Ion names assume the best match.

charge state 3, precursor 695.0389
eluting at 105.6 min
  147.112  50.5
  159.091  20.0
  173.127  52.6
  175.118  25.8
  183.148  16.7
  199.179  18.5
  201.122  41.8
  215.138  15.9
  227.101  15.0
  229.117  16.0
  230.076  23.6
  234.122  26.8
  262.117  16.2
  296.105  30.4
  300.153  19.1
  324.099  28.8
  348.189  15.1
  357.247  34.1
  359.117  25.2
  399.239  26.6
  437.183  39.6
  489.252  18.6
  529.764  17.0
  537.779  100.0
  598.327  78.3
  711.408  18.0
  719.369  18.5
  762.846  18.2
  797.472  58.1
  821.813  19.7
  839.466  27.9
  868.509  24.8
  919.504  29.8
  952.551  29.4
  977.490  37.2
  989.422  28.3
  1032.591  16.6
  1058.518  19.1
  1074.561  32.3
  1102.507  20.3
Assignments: y1 +K = 147.112, y3 +PL = 357.247, y7 = 797.472, y7(2+) = 399.239, y8 +A = 868.509, b2 +NF = 262.117, b9 = 989.422, b10 +I = 1102.507, a2 = 234.122
First choice: NFSKPQDGDIIAPELTPLK 90%
PTMs: none; Formula: C94H151N23O30; Mass error: -2.3 ppm; Explained intensity: 24%; Bonds covered: 7 of 18; Taxon: Sparus aurata

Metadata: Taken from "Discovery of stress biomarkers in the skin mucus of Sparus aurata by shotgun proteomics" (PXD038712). In terms of species, the sample is from Sparus aurata. The sample: material: skin mucus; treatment: repeated net-handling. Digestion protease: trypsin. The spectra were recorded on Q Exactive.